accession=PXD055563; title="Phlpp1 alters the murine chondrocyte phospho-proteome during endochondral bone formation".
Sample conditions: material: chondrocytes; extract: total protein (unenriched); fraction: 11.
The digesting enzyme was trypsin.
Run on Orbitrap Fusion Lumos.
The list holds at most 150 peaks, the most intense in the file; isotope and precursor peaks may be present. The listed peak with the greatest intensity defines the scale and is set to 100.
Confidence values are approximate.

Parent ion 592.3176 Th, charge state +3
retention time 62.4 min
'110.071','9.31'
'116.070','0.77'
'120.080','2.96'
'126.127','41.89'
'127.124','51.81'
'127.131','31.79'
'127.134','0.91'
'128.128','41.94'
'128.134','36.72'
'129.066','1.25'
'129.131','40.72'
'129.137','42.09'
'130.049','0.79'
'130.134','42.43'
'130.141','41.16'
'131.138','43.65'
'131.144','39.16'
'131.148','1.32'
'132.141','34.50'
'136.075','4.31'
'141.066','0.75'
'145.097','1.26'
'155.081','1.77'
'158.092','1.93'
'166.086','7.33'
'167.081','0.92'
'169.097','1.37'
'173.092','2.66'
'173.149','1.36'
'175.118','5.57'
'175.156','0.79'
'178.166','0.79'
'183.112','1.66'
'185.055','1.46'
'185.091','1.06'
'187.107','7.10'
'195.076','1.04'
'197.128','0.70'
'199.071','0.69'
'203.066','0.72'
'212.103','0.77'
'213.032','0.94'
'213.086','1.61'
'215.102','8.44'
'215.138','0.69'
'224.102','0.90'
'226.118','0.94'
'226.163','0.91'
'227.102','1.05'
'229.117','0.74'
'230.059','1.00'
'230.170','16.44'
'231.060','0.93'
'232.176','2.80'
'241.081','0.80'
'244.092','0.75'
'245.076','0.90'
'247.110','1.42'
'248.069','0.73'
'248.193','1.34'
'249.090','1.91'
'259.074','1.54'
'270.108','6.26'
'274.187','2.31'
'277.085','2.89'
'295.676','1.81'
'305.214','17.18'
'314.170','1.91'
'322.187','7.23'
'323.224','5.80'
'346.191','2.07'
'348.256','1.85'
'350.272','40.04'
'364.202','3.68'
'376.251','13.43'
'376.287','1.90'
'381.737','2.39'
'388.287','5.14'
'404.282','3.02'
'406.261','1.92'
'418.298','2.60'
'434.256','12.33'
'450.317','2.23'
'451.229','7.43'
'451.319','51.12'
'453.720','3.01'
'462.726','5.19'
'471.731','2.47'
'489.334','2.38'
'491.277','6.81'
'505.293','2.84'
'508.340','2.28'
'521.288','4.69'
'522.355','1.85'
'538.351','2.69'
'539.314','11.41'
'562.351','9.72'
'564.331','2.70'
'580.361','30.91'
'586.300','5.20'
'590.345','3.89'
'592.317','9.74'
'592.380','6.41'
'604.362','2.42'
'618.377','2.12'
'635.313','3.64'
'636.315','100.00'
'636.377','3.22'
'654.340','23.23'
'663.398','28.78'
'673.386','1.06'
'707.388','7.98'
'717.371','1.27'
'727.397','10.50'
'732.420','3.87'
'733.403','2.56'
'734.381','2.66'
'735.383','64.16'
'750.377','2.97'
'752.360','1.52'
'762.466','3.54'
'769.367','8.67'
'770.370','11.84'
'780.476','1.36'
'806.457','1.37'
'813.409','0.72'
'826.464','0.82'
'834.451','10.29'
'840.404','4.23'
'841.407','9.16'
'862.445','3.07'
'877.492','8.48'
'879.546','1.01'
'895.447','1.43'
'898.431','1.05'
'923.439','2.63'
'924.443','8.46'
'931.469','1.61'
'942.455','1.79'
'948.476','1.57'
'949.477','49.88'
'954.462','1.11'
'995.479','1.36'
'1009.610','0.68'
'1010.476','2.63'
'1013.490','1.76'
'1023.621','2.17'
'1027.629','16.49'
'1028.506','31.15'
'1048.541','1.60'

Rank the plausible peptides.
{"[TMTpro]-ESDVVDVM[Oxidation]EK[TMTpro]": "near certain"}

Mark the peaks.
y1 at 451.319, y1 2+ at 226.163, y2 at 580.361, y3 at 727.397, y3 2+ at 364.202, y4 at 826.464, b1 at 434.256, b2 at 521.288, b3 at 636.315, b4 at 735.383, b5 at 834.451, b6 at 949.477, b7 at 1048.541, y2-H2O at 562.351, y3-CH4SO at 663.398, y4-CH4SO at 762.466, y5-CH4SO at 877.492, b4-H2O at 717.371, b6-H2O at 931.469, a1 at 406.261, a4 at 707.388, a5 at 806.457, parent 3+ at 592.317, internal SD-H2O at 185.055, internal DV-CO at 187.107, internal SD at 203.066, internal DV at 215.102, internal VM[Oxidation] at 247.110, internal M[Oxidation]E-CO at 249.090, internal M[Oxidation]E-H2O at 259.074, internal M[Oxidation]E at 277.085, internal DVV at 314.170, whole tag at 305.214, reporter at 126.127, reporter at 127.124, reporter at 127.131, reporter at 127.134, reporter at 128.128, reporter at 128.134, reporter at 129.131, reporter at 129.137, reporter at 130.134, reporter at 130.141, reporter at 131.138, reporter at 131.144, reporter at 131.148, reporter at 132.141

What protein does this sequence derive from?
Sorbin and SH3 domain-containing protein 2 (Sorbs2, Q3UTJ2), residues 1144 to 1153.

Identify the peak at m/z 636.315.
For m/z 636.315, the assignment is b3: the first 3 residues (ESD), charge 1+.

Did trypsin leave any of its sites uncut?
No missed cleavages.